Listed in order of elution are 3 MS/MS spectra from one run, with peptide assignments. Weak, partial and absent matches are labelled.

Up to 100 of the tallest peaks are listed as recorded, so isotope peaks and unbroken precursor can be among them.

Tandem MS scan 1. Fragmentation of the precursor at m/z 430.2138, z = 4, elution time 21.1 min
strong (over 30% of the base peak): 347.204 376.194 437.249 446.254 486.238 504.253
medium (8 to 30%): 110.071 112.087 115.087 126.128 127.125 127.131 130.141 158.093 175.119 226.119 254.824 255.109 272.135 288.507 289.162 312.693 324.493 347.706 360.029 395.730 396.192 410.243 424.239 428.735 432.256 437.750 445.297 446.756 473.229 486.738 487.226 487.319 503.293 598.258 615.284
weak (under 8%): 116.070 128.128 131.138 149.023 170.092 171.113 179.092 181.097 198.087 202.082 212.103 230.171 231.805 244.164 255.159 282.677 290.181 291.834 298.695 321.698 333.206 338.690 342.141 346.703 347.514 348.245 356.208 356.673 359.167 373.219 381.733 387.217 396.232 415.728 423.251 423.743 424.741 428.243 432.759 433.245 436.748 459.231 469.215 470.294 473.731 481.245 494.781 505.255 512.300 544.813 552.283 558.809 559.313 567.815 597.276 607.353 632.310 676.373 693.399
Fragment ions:
- 175.119: y1 +R
- 289.162: y2 +N
- 376.194: y3 +S
- 504.253: y4 +Q
- 632.310: y5 +Q
- 487.319: b2 +[TMT6plex]-TR
- 244.164: b2++
- 312.693: b3++ +H
- 396.192: b4++ +S[Phospho]
- 158.093: y1-NH3
- 272.135: y2-NH3
- 359.167: y3-NH3
- 486.238: y4-H2O
- 487.226: y4-NH3
- 615.284: y5-NH3
- 356.673: y6-NH3++
- 470.294: b2-NH3
- 607.353: b3-NH3
- 693.399: b4-H3PO4
- 347.204: b4-H3PO4++
- 395.730: b5-H3PO4++
- 446.254: b6-H3PO4++
- 494.781: b7-H3PO4++
- 558.809: b8-H3PO4++
- 202.082: int SN
- 226.119: int PQ
- 110.071: immonium H
- 112.087: immonium R-NH3
- 230.171: cleaved tag
- 126.128: tag reporter
- 127.125: tag reporter
- 127.131: tag reporter
- 128.128: tag reporter
- 130.141: tag reporter
- 131.138: tag reporter
- 347.706: b4-H3PO4++ iso1
- 396.232: b5-H3PO4++ iso1
- 446.756: b6-H3PO4++ iso1
- 505.255: y4 iso1
- 559.313: b8-H3PO4++ iso1
Suggested sequence: [TMT6plex]-TRHS[Phospho]PTPQQSNR
Confidence: firm
Not ruled out: nothing close

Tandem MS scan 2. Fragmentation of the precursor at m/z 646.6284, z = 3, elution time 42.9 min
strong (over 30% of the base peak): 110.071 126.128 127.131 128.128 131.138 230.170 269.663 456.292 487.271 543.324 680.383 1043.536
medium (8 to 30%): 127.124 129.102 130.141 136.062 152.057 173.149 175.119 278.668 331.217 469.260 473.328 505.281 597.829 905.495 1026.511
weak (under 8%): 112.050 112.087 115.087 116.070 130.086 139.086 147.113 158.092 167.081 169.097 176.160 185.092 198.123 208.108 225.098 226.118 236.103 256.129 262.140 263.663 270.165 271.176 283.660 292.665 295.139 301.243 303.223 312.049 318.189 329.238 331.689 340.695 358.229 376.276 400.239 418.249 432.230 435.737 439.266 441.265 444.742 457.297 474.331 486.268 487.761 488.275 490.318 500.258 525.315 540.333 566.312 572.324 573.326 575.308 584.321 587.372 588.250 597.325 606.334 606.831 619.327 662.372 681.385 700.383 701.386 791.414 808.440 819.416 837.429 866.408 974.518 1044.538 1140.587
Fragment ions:
- 175.119: y1 +R
- 456.292: y4 +PAL
- 543.324: y5 +S
- 680.383: y6 +H
- 340.695: y6++
- 808.440: y7 +Q
- 905.495: y8 +P
- 331.217: b1 +[TMT6plex]-T
- 418.249: b2 +S
- 505.281: b3 +S
- 158.092: y1-NH3
- 271.176: y2-NH3
- 439.266: y4-NH3
- 525.315: y5-H2O
- 662.372: y6-H2O
- 331.689: y6-H2O++
- 791.414: y7-NH3
- 444.742: y8-NH3++
- 974.518: y9-H3PO4
- 487.761: y9-H3PO4++
- 400.239: b2-H2O
- 487.271: b3-H2O
- 584.321: b4-H2O
- 303.223: a1
- 256.129: int SPA
- 110.071: immonium H
- 112.087: immonium R-NH3
- 230.170: cleaved tag
- 126.128: tag reporter
- 127.124: tag reporter
- 127.131: tag reporter
- 128.128: tag reporter
- 130.141: tag reporter
- 131.138: tag reporter
- 457.297: y4 iso1
- 488.275: b3-H2O iso1
- 681.385: y6 iso1
Suggested sequence: [TMT6plex]-TSSPPS[Phospho]S[Phospho]PQHSPALR
Confidence: fair
Not ruled out: [TMT6plex]-TSS[Phospho]PPSS[Phospho]PQHSPALR, speculative
Too few site-determining ions to place the modification firmly.

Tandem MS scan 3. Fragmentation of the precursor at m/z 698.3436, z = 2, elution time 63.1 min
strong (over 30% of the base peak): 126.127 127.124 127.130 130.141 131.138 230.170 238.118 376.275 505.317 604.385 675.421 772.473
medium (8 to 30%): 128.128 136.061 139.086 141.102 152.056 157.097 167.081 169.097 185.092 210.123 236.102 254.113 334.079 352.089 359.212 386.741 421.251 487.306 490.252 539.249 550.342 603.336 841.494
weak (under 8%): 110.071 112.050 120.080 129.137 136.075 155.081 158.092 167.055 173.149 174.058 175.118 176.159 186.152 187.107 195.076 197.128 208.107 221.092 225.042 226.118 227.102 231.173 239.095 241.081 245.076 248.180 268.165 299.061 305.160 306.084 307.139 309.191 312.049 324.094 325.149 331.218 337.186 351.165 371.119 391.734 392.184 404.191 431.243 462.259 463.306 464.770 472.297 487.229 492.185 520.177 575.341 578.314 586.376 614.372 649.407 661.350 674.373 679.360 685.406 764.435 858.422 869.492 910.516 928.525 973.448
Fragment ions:
- 376.275: y1 +K[TMT6plex]
- 505.317: y2 +E
- 604.385: y3 +V
- 675.421: y4 +A
- 772.473: y5 +P
- 386.741: y5++
- 174.058: b1 +[Acetyl]-M
- 487.306: y2-H2O
- 586.376: y3-H2O
- 841.494: y6-H3PO4
- 421.251: y6-H3PO4++
- 928.525: y7-H3PO4
- 464.770: y7-H3PO4++
- 268.165: int PAV
- 334.079: int PSS[Phospho]-H2O
- 352.089: int PSS[Phospho]
- 520.177: int PSS[Phospho]PA
- 230.170: cleaved tag
- 126.127: tag reporter
- 127.124: tag reporter
- 127.130: tag reporter
- 128.128: tag reporter
- 129.137: tag reporter
- 130.141: tag reporter
- 131.138: tag reporter
- 231.173: cleaved tag iso1
Suggested sequence: [Acetyl]-MVPSS[Phospho]PAVEK[TMT6plex]
Confidence: firm
Not ruled out: nothing close

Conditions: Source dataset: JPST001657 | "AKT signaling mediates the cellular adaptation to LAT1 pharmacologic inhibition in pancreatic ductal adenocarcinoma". The sample analysed here came from Homo sapiens. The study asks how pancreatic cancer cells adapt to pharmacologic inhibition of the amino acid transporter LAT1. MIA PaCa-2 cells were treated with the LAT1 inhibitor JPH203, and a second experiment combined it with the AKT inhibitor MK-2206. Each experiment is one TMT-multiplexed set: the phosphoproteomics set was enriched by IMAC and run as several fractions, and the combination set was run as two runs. Protease for the digest: trypsin. Analysis was carried out on Q Exactive.